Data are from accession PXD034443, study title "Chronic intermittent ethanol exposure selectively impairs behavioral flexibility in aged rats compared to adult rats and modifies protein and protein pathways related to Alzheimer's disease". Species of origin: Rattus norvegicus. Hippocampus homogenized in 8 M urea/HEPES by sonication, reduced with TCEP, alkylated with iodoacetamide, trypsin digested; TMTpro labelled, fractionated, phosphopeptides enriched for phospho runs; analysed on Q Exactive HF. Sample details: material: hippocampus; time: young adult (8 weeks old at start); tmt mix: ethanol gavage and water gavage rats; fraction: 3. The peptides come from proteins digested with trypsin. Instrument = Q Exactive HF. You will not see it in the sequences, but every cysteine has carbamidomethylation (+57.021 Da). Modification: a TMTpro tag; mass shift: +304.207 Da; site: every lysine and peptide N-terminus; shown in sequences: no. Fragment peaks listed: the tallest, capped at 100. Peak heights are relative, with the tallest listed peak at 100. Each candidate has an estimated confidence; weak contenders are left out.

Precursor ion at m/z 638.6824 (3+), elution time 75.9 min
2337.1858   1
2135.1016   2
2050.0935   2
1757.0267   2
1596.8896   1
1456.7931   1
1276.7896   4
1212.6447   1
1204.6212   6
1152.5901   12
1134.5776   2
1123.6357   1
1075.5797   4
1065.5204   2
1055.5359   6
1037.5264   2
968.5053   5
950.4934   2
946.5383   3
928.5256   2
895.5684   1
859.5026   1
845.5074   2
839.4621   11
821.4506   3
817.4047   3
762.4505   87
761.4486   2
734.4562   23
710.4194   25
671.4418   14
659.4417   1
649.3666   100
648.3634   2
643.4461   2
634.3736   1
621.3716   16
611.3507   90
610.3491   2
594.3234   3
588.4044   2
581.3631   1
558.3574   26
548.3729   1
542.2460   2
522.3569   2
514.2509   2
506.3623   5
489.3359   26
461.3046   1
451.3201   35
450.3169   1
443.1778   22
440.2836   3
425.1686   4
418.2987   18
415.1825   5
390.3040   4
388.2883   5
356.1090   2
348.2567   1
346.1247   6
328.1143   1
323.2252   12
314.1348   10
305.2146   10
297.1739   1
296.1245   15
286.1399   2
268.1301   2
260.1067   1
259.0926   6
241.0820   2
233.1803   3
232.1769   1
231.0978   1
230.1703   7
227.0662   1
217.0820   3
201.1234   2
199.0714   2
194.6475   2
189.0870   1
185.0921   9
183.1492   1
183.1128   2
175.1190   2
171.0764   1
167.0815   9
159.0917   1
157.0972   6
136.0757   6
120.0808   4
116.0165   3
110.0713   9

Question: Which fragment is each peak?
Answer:
  451.32 y1 +K
  611.35 y2 +C
  710.42 y3 +V
  839.46 y4 +E
  968.51 y5 +E
  1055.54 y6 +S
  1152.59 y7 +P
  418.30 b1 +L
  489.34 b2 +A
  649.37 b3 +C
  762.45 b4 +I
  859.50 b5 +P
  946.54 b6 +S
  1075.58 b7 +E
  1204.62 b8 +E
  594.32 y2-NH3
  821.45 y4-H2O
  950.49 y5-H2O
  1037.53 y6-H2O
  1134.58 y7-H2O
  928.53 b6-H2O
  390.30 a1
  621.37 a3
  734.46 a4
  157.10 int. PS-CO
  167.08 int. PS-H2O
  185.09 int. PS
  189.09 int. SE-CO
  199.07 int. SE-H2O
  217.08 int. SE
  231.10 int. EE-CO
  241.08 int. EE-H2O
  259.09 int. EE
  260.11 int. VC
  296.12 int. PSE-H2O
  314.13 int. PSE
  328.11 int. SEE-H2O
  346.12 int. SEE
  443.18 int. PSEE
  542.25 int. PSEEV
  305.21 tag ion

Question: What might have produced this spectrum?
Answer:
* LACIPSEEVCK (almost certain)

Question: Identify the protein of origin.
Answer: Triple functional domain protein (Trio, F1M0Z1), residues 111 to 121.

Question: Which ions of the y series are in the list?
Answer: y1, y2, y3, y4, y5, y6 and y7.

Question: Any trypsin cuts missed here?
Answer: Zero.

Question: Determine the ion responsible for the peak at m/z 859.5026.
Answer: The m/z 859.5026 peak is b5, meaning the first 5 residues (LACIP), charge 1+.